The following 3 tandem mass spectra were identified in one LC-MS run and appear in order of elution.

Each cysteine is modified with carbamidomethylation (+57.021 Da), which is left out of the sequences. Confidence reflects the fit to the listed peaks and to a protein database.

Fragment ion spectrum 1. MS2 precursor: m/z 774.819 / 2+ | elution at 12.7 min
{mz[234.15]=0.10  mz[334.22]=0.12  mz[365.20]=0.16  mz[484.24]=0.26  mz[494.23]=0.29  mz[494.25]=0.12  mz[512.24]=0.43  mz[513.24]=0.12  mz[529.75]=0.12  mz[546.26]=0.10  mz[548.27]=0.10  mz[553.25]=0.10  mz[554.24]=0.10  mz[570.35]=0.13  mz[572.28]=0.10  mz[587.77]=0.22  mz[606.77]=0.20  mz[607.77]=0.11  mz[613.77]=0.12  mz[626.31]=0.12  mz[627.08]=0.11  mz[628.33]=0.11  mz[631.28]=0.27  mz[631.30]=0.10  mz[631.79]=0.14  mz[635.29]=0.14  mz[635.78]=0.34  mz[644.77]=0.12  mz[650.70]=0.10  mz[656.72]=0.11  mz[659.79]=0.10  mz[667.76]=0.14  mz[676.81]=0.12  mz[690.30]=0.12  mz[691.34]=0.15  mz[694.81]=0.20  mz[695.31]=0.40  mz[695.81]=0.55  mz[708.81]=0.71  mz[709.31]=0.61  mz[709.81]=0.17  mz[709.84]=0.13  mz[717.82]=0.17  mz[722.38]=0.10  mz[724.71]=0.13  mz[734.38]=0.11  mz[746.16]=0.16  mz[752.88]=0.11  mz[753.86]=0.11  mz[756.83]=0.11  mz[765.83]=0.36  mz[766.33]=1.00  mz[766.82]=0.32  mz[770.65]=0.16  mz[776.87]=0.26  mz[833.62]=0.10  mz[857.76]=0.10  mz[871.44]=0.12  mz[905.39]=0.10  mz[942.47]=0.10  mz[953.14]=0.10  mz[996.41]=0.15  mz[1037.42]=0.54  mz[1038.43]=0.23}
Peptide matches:
1) TADSHPSYHTDGFN	almost certain
Molecular formula: C66H89N19O25
Monoisotopic mass: 1547.6277 Da
Share of listed intensity explained: 30%
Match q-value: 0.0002
Observed mass: 1547.623 Da
Residues whose order the peaks leave open: T1-D3, P6-Y8, T10-F13
Peak annotations:
{mz[234.15]=0.10 [unassigned]  mz[334.22]=0.12 [unassigned]  mz[365.20]=0.16 [unassigned]  mz[484.24]=0.26 [a(5)+]  mz[494.23]=0.29 [b(5)-H2O+]  mz[494.25]=0.12 [unassigned]  mz[512.24]=0.43 [b(5)+]  mz[513.24]=0.12 [b(5)+ iso1]  mz[529.75]=0.12 [unassigned]  mz[546.26]=0.10 [unassigned]  mz[548.27]=0.10 [unassigned]  mz[553.25]=0.10 [y(5)+]  mz[554.24]=0.10 [unassigned]  mz[570.35]=0.13 [unassigned]  mz[572.28]=0.10 [unassigned]  mz[587.77]=0.22 [y(10)++]  mz[606.77]=0.20 [unassigned]  mz[607.77]=0.11 [unassigned]  mz[613.77]=0.12 [unassigned]  mz[626.31]=0.12 [unassigned]  mz[627.08]=0.11 [unassigned]  mz[628.33]=0.11 [unassigned]  mz[631.28]=0.27 [y(11)++]  mz[631.30]=0.10 [unassigned]  mz[631.79]=0.14 [unassigned]  mz[635.29]=0.14 [unassigned]  mz[635.78]=0.34 [unassigned]  mz[644.77]=0.12 [unassigned]  mz[650.70]=0.10 [unassigned]  mz[656.72]=0.11 [unassigned]  mz[659.79]=0.10 [unassigned]  mz[667.76]=0.14 [unassigned]  mz[676.81]=0.12 [unassigned]  mz[690.30]=0.12 [y(6)+]  mz[691.34]=0.15 [unassigned]  mz[694.81]=0.20 [unassigned]  mz[695.31]=0.40 [unassigned]  mz[695.81]=0.55 [unassigned]  mz[708.81]=0.71 [b(13)++]  mz[709.31]=0.61 [unassigned]  mz[709.81]=0.17 [unassigned]  mz[709.84]=0.13 [unassigned]  mz[717.82]=0.17 [unassigned]  mz[722.38]=0.10 [unassigned]  mz[724.71]=0.13 [unassigned]  mz[734.38]=0.11 [unassigned]  mz[746.16]=0.16 [unassigned]  mz[752.88]=0.11 [unassigned]  mz[753.86]=0.11 [unassigned]  mz[756.83]=0.11 [unassigned]  mz[765.83]=0.36 [p-H2O++]  mz[766.33]=1.00 [unassigned]  mz[766.82]=0.32 [unassigned]  mz[770.65]=0.16 [unassigned]  mz[776.87]=0.26 [unassigned]  mz[833.62]=0.10 [unassigned]  mz[857.76]=0.10 [unassigned]  mz[871.44]=0.12 [unassigned]  mz[905.39]=0.10 [unassigned]  mz[942.47]=0.10 [unassigned]  mz[953.14]=0.10 [unassigned]  mz[996.41]=0.15 [b(9)+]  mz[1037.42]=0.54 [y(9)+]  mz[1038.43]=0.23 [y(9)+ iso1]}

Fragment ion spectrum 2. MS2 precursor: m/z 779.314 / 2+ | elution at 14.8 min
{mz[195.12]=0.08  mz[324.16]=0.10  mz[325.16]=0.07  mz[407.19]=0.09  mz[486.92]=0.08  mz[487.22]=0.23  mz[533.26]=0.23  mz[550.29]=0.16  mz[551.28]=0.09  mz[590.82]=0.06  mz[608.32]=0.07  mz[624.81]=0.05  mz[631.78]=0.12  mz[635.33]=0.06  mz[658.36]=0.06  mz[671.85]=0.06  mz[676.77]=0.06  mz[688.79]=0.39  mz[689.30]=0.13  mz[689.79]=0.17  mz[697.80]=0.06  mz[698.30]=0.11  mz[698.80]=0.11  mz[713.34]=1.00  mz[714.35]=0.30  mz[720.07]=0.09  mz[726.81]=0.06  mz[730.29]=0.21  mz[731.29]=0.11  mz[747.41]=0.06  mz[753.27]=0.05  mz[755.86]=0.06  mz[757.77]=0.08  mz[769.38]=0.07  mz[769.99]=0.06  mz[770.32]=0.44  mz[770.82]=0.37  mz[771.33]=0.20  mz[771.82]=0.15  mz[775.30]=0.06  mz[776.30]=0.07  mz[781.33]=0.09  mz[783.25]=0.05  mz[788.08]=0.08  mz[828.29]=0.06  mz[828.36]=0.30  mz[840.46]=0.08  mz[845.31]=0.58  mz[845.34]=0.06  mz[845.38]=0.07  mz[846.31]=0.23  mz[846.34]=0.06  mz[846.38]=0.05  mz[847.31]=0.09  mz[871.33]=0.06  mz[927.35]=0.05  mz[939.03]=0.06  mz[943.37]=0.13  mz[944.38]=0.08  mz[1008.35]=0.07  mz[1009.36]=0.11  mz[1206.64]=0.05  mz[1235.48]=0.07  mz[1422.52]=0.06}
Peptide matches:
1) HGEYQDDYPRDY	almost certain
Molecular formula: C68H88N18O25
Monoisotopic mass: 1556.6168 Da
Share of listed intensity explained: 51%
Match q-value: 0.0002
Observed mass: 1556.613 Da
Residues whose order the peaks leave open: H1-G2, P9-D11
Peak annotations:
{mz[195.12]=0.08 [b(2)+]  mz[324.16]=0.10 [b(3)+]  mz[325.16]=0.07 [unassigned]  mz[407.19]=0.09 [unassigned]  mz[486.92]=0.08 [unassigned]  mz[487.22]=0.23 [b(4)+]  mz[533.26]=0.23 [y(4)-NH3+]  mz[550.29]=0.16 [y(4)+]  mz[551.28]=0.09 [unassigned]  mz[590.82]=0.06 [unassigned]  mz[608.32]=0.07 [unassigned]  mz[624.81]=0.05 [unassigned]  mz[631.78]=0.12 [unassigned]  mz[635.33]=0.06 [unassigned]  mz[658.36]=0.06 [unassigned]  mz[671.85]=0.06 [unassigned]  mz[676.77]=0.06 [unassigned]  mz[688.79]=0.39 [b(11)++]  mz[689.30]=0.13 [unassigned]  mz[689.79]=0.17 [unassigned]  mz[697.80]=0.06 [unassigned]  mz[698.30]=0.11 [unassigned]  mz[698.80]=0.11 [unassigned]  mz[713.34]=1.00 [y(5)+]  mz[714.35]=0.30 [y(5)+ iso1]  mz[720.07]=0.09 [unassigned]  mz[726.81]=0.06 [unassigned]  mz[730.29]=0.21 [b(6)+]  mz[731.29]=0.11 [b(6)+ iso1]  mz[747.41]=0.06 [unassigned]  mz[753.27]=0.05 [unassigned]  mz[755.86]=0.06 [unassigned]  mz[757.77]=0.08 [unassigned]  mz[769.38]=0.07 [unassigned]  mz[769.99]=0.06 [unassigned]  mz[770.32]=0.44 [p-H2O++]  mz[770.82]=0.37 [unassigned]  mz[771.33]=0.20 [unassigned]  mz[771.82]=0.15 [unassigned]  mz[775.30]=0.06 [unassigned]  mz[776.30]=0.07 [unassigned]  mz[781.33]=0.09 [unassigned]  mz[783.25]=0.05 [unassigned]  mz[788.08]=0.08 [unassigned]  mz[828.29]=0.06 [unassigned]  mz[828.36]=0.30 [y(6)+]  mz[840.46]=0.08 [unassigned]  mz[845.31]=0.58 [b(7)+]  mz[845.34]=0.06 [unassigned]  mz[845.38]=0.07 [unassigned]  mz[846.31]=0.23 [unassigned]  mz[846.34]=0.06 [unassigned]  mz[846.38]=0.05 [unassigned]  mz[847.31]=0.09 [unassigned]  mz[871.33]=0.06 [unassigned]  mz[927.35]=0.05 [unassigned]  mz[939.03]=0.06 [unassigned]  mz[943.37]=0.13 [y(7)+]  mz[944.38]=0.08 [y(7)+ iso1]  mz[1008.35]=0.07 [b(8)+]  mz[1009.36]=0.11 [unassigned]  mz[1206.64]=0.05 [unassigned]  mz[1235.48]=0.07 [unassigned]  mz[1422.52]=0.06 [unassigned]}

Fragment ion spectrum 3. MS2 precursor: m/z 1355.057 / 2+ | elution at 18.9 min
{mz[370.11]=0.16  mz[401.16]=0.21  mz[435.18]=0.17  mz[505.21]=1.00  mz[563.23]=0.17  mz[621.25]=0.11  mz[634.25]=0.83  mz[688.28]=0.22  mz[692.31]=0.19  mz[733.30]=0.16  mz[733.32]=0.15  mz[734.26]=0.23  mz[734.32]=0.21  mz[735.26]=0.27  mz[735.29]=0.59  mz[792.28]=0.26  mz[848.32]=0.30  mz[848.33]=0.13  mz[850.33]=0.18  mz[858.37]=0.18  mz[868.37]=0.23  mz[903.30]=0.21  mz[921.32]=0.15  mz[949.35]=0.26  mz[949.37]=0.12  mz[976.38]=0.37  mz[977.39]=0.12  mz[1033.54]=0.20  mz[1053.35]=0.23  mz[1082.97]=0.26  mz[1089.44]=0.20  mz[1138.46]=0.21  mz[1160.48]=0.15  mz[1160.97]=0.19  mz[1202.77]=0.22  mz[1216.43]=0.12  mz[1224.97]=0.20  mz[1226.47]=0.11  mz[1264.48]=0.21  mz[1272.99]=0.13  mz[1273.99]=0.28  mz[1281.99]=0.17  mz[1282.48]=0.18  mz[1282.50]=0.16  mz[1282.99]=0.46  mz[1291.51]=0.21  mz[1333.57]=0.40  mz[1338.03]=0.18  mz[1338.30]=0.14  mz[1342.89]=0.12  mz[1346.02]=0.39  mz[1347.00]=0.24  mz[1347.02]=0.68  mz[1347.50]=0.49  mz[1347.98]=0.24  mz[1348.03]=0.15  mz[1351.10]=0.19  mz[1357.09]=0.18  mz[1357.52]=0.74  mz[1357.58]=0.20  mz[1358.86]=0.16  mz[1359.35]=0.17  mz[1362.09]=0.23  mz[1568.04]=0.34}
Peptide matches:
1) TSDMQGDGEEQNKEALQDVEDENQ	almost certain
Molecular formula: C105H165N31O51S
Monoisotopic mass: 2708.0991 Da
Share of listed intensity explained: 39%
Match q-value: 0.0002
Observed mass: 2708.099 Da
Residues whose order the peaks leave open: T1-M4, G6-D7, E10-E14, D21-E22
Peak annotations:
{mz[370.11]=0.16 [unassigned]  mz[401.16]=0.21 [unassigned]  mz[435.18]=0.17 [b(4)+]  mz[505.21]=1.00 [y(4)+]  mz[563.23]=0.17 [b(5)+]  mz[621.25]=0.11 [unassigned]  mz[634.25]=0.83 [y(5)+]  mz[688.28]=0.22 [unassigned]  mz[692.31]=0.19 [unassigned]  mz[733.30]=0.16 [y(6)+]  mz[733.32]=0.15 [unassigned]  mz[734.26]=0.23 [unassigned]  mz[734.32]=0.21 [unassigned]  mz[735.26]=0.27 [unassigned]  mz[735.29]=0.59 [b(7)+]  mz[792.28]=0.26 [b(8)+]  mz[848.32]=0.30 [y(7)+]  mz[848.33]=0.13 [unassigned]  mz[850.33]=0.18 [unassigned]  mz[858.37]=0.18 [unassigned]  mz[868.37]=0.23 [unassigned]  mz[903.30]=0.21 [b(9)-H2O+]  mz[921.32]=0.15 [b(9)+]  mz[949.35]=0.26 [unassigned]  mz[949.37]=0.12 [unassigned]  mz[976.38]=0.37 [y(8)+]  mz[977.39]=0.12 [y(8)+ iso1]  mz[1033.54]=0.20 [unassigned]  mz[1053.35]=0.23 [unassigned]  mz[1082.97]=0.26 [unassigned]  mz[1089.44]=0.20 [y(9)+]  mz[1138.46]=0.21 [unassigned]  mz[1160.48]=0.15 [y(10)+]  mz[1160.97]=0.19 [unassigned]  mz[1202.77]=0.22 [unassigned]  mz[1216.43]=0.12 [unassigned]  mz[1224.97]=0.20 [b(22)++]  mz[1226.47]=0.11 [unassigned]  mz[1264.48]=0.21 [a(12)+]  mz[1272.99]=0.13 [unassigned]  mz[1273.99]=0.28 [unassigned]  mz[1281.99]=0.17 [b(23)++]  mz[1282.48]=0.18 [unassigned]  mz[1282.50]=0.16 [unassigned]  mz[1282.99]=0.46 [unassigned]  mz[1291.51]=0.21 [unassigned]  mz[1333.57]=0.40 [unassigned]  mz[1338.03]=0.18 [unassigned]  mz[1338.30]=0.14 [unassigned]  mz[1342.89]=0.12 [unassigned]  mz[1346.02]=0.39 [p-H2O++]  mz[1347.00]=0.24 [unassigned]  mz[1347.02]=0.68 [p-NH3++]  mz[1347.50]=0.49 [unassigned]  mz[1347.98]=0.24 [unassigned]  mz[1348.03]=0.15 [unassigned]  mz[1351.10]=0.19 [unassigned]  mz[1357.09]=0.18 [unassigned]  mz[1357.52]=0.74 [unassigned]  mz[1357.58]=0.20 [unassigned]  mz[1358.86]=0.16 [unassigned]  mz[1359.35]=0.17 [unassigned]  mz[1362.09]=0.23 [unassigned]  mz[1568.04]=0.34 [unassigned]}

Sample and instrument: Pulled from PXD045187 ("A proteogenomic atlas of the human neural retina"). Organism: Homo sapiens. Retina homogenised, reduced/alkylated, in-solution digestion with trypsin, chymotrypsin or LysC+AspN; Evosep One C18 (30 samples/day), timsTOF Pro 2, positive mode dda-PASEF. Digested with chymotrypsin. For these measurements the instrument was timsTOF Pro 2. Expect fragment mass errors of up to 0.5 m/z.